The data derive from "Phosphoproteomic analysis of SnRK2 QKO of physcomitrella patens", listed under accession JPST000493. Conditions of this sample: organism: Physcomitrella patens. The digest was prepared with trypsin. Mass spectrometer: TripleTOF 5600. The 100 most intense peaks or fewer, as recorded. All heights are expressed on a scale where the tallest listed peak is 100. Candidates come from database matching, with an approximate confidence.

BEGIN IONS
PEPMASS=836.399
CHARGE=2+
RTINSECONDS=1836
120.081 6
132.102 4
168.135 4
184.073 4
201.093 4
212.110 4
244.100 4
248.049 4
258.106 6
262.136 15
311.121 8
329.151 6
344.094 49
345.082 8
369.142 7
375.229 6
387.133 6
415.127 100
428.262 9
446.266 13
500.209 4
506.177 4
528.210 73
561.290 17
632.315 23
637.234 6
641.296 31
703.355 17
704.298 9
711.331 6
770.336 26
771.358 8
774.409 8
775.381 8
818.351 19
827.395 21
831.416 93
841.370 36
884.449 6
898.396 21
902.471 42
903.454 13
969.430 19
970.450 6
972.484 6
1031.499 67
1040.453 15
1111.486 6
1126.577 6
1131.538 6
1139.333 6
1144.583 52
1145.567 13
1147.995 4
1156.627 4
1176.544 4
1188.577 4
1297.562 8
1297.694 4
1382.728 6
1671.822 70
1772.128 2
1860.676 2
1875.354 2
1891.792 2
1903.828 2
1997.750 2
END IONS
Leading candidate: C(+39.99)AEALLEAGAAADALDK
P(correct): 70%
Peak identities: 258.106 internal EAG, 262.136 y2, 344.094 b3, 375.229 y3, 387.133 a4, 415.127 b4, 446.266 y4, 528.210 b5, 561.290 y5, 632.315 y6, 641.296 b6, 703.355 y7, 770.336 b7, 774.409 y8, 827.395 precursor-H2O^2, 831.416 y9, 841.370 b8, 884.449 y10-H2O, 898.396 b9, 902.471 y10, 969.430 b10, 1031.499 y11, 1040.453 b11, 1111.486 b12, 1126.577 y12-H2O, 1144.583 y12, 1297.562 b14